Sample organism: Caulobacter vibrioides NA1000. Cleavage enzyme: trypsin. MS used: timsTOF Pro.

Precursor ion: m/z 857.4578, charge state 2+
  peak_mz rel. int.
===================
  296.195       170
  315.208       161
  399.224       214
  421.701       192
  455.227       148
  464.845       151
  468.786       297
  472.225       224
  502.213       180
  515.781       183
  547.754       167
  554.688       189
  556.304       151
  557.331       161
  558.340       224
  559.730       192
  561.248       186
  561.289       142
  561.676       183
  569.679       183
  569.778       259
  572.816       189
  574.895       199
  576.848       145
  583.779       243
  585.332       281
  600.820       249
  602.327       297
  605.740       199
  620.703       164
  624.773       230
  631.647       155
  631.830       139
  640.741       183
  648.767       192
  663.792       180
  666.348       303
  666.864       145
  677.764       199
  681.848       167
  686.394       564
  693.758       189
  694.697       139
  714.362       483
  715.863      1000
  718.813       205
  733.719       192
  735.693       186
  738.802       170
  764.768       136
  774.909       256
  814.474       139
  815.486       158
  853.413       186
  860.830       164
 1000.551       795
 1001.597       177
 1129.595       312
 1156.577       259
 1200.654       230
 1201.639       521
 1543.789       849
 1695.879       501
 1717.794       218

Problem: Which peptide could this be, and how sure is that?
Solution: AVITEAEGEKQAQIAR
Chance of being right: 99%

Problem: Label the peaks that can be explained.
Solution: 558.340: y5, 686.394: y6, 814.474: y7, 1000.551: y9, 1129.595: y10, 1200.654: y11, 600.820: y11++, 715.863: y13++, 1543.789: y14, 585.332: b6, 714.362: b7, 1156.577: b11, 556.304: y10-H2O++, 557.331: a6

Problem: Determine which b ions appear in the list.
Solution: b6, b7 and b11.

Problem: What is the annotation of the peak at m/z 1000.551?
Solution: The annotation at m/z 1000.551 is y9, which stands for the last 9 residues (GEKQAQIAR), charge 1+.

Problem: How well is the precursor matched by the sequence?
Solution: The error is -2.7 ppm, given a calculated m/z of 857.4601.